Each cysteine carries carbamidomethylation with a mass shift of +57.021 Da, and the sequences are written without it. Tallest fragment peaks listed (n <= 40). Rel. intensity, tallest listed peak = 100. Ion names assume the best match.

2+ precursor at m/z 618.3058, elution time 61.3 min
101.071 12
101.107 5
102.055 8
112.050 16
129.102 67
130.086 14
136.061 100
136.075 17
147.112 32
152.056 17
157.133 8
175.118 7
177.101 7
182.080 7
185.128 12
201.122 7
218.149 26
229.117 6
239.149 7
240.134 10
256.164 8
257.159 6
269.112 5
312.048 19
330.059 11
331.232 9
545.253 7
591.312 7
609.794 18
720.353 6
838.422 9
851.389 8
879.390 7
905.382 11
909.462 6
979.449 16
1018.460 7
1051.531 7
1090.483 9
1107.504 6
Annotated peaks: 147.112 = y(1) +K, 218.149 = y(2) +A, 331.232 = y(3) +I, 591.312 = y(5) +ME, 720.353 = y(6) +E, 851.389 = y(7) +M, 979.449 = y(8) +Q, 1107.504 = y(9) +Q, 257.159 = b(2) +KQ, 905.382 = b(7), 1018.460 = b(8) +I, 545.253 = b(9)^2 +A, 129.102 = y(1)-H2O, 130.086 = y(1)-NH3, 201.122 = y(2)-NH3, 1090.483 = y(9)-NH3, 239.149 = b(2)-H2O, 240.134 = b(2)-NH3, 101.107 = a(1), 609.794 = prec-NH3^2, 101.071 = immonium Q, 102.055 = immonium E
Proposed sequence: KQQMEMEIAK (99%)
Chemical formula: C51H90N14O17S2
Theoretical neutral mass: 1234.6050 Da
Species: Homo sapiens
Order taken from the database: M6-E7

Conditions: Sampled organism(s): Homo sapiens. Sample conditions: strain: K562; material: nuclei; treatment: UV crosslinking; dose: 0.4 J/cm2 UVC; extract: serial poly(A) RNA interactome capture; method: nanoLC-MS/MS Q Exactive Plus, data-dependent; fraction: unfractionated. Proteins were subjected to digestion with trypsin. Fragmentation was done with HCD.